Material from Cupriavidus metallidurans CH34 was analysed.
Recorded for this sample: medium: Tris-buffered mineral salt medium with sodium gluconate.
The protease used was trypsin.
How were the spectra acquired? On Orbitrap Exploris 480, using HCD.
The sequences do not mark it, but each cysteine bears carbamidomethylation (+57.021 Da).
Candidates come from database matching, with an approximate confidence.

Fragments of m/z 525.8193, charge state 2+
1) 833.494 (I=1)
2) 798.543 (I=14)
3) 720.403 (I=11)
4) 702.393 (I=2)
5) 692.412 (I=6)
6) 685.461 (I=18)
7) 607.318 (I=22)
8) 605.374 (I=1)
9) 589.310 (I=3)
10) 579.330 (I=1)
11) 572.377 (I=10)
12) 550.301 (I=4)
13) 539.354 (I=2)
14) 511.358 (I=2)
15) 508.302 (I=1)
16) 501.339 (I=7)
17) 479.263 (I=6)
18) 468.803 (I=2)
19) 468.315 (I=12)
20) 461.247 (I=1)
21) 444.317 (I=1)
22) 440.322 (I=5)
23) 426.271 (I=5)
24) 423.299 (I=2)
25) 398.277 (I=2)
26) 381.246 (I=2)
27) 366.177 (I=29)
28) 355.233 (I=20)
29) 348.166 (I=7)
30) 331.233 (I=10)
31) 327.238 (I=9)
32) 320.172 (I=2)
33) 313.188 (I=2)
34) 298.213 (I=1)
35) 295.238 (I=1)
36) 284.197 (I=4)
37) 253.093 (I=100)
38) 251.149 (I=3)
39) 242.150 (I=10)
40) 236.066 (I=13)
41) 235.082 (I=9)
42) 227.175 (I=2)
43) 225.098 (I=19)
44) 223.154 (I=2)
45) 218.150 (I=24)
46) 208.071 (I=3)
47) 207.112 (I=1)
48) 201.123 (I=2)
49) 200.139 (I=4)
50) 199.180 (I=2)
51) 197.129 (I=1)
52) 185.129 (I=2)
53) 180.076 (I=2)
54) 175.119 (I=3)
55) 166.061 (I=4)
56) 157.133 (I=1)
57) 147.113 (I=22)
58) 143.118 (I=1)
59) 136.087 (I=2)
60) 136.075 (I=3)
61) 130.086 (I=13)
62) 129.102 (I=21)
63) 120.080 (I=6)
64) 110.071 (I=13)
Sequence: DHILAGLIAK (near certain, 99%)
Mods: none; Molecular formula: C48H83N13O13; Bonds covered: 8 of 9; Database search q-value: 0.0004; Protein: Periplasmic tricarboxylate binding receptor (TctC) (tctC, Q1LHF5); Neutral mass: 1049.624 Da; Peptide ends: one end was not made by the enzyme; Order not shown by the fragments: D1-H2
Marked peaks: [(110.071, "imm. H"), (129.102, "y1-H2O"), (130.086, "y1-NH3"), (147.113, "y1"), (157.133, "internal LA-CO"), (185.129, "internal LA"), (199.180, "internal IL-CO"), (200.139, "y2-H2O"), (201.123, "y2-NH3"), (218.150, "y2"), (223.154, "internal HI-CO"), (225.098, "a2"), (227.175, "internal IL"), (235.082, "b2-H2O"), (242.150, "internal LAG"), (251.149, "internal HI"), (253.093, "b2"), (284.197, "internal GLI"), (298.213, "internal ILA"), (331.233, "y3"), (348.166, "b3-H2O"), (355.233, "internal ILAG"), (366.177, "b3"), (444.317, "y4"), (461.247, "b4-H2O"), (479.263, "b4"), (501.339, "y5"), (550.301, "b5"), (572.377, "y6"), (589.310, "b6-H2O"), (607.318, "b6"), (685.461, "y7"), (692.412, "a7"), (702.393, "b7-H2O"), (720.403, "b7"), (798.543, "y8"), (833.494, "b8")]